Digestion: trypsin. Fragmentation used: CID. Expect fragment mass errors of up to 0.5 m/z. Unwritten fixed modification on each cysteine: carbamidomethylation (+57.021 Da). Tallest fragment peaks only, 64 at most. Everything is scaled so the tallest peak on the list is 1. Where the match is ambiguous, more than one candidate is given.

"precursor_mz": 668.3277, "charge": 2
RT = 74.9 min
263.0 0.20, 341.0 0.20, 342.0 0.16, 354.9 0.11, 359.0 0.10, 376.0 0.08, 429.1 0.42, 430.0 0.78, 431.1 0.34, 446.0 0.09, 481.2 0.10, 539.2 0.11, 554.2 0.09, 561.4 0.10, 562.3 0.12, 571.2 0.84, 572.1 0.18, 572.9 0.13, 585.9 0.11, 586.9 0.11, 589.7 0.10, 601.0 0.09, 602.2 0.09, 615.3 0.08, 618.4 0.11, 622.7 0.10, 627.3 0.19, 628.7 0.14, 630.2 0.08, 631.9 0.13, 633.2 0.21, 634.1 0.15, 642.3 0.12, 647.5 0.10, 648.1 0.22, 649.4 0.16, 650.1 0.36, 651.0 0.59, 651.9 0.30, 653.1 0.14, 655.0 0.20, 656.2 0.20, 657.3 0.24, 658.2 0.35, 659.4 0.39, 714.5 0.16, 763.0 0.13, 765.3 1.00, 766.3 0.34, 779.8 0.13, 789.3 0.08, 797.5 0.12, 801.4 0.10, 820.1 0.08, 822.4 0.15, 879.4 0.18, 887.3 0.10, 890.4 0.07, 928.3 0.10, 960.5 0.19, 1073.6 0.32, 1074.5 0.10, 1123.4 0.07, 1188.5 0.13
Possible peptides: {"LVPFNPEYLDE": "99%"}
Mods: none
Formula: C63H90N12O20
Calculated mass: 1334.6394 Da
Error: +1.1 ppm
Share of listed intensity explained: 34%
Bonds covered: 7 of 10
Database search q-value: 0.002
Observed mass: 1334.641 Da
Order taken from the database: L1-V2, P3-F4, P6-E7
Annotated peaks: y6 765.3, b5 571.2, parent-18(2+) 659.4, y6 iso1 766.3, b9 1073.6, y2 263.0, b8 960.5, y7 879.4, b5 iso1 572.1, b10 1188.5, b7 797.5, y4 539.2, b9 iso1 1074.5, b5-17 554.2, y3 376.0, y9 1123.4